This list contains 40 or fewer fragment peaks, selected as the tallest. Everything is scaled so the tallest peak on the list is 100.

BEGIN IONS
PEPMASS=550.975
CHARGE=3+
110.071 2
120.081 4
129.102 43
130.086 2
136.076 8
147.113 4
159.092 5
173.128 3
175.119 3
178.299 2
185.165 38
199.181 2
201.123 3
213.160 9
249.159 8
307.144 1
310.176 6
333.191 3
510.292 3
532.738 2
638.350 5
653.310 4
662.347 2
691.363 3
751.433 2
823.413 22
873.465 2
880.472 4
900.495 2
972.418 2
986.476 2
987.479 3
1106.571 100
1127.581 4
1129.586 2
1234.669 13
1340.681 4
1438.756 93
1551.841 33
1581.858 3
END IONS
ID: VIGFKPEEIQTVYK
Est. probability: 0.99
Modified residues: none
Monoisotopic mass: 1649.9029 Da
Share of listed intensity explained: 82%
Bond coverage: 10 of 13
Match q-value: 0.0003
From protein: Unconventional myosin-Id (MYO1D, O94832)
Location: 256-269
Fragment annotation: [(147.11, "y1"), (310.18, "y2"), (510.29, "y4"), (638.35, "y5"), (751.43, "y6"), (880.47, "y7"), (1106.57, "y9"), (1234.67, "y10"), (1438.76, "y12"), (1551.84, "y13"), (213.16, "b2"), (129.10, "y1-H2O"), (130.09, "y1-NH3"), (185.17, "a2"), (173.13, "internal TV-CO"), (201.12, "internal TV"), (333.19, "internal GFK"), (120.08, "imm. F"), (136.08, "imm. Y")]

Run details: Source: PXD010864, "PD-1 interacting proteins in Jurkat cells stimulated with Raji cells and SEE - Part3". This one is from Homo sapiens. Protease for the digest: trypsin. Mass spectrometer used: Orbitrap Fusion Lumos. Charge deconvolution was applied to those fragments whose charge was readable.